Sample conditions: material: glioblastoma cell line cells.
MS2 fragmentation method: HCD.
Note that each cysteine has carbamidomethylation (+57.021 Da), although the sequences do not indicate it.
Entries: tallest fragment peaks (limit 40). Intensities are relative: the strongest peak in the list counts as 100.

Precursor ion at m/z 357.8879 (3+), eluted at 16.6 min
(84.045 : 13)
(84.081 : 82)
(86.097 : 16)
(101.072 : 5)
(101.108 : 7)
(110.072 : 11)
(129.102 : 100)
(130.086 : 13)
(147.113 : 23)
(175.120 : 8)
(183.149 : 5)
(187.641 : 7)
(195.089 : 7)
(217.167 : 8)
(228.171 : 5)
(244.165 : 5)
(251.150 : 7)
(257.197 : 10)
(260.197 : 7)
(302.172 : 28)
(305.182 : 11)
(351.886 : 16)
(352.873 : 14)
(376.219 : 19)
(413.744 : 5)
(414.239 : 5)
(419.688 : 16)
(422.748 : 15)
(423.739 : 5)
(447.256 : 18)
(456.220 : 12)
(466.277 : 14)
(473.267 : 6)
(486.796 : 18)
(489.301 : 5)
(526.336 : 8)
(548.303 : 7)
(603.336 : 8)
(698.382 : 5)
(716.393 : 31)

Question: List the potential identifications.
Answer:
* VKKPATAAGTK, secure

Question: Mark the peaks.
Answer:
129.102: y1-H2O
84.081: K-NH3 immonium
716.393: y8
147.113: y1
376.219: y4
486.796: y10^2
447.256: y5
351.886: precursor-H2O^3
422.748: y9^2
130.086: y1-NH3
305.182: y3
101.108: K immonium
548.303: y6
228.171: b2
413.744: y9-H2O^2
414.239: y9-NH3^2
698.382: y8-H2O

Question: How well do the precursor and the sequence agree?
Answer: The calculated m/z equals 357.8889; accordingly, the error equals -2.7 ppm.

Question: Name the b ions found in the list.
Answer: b2.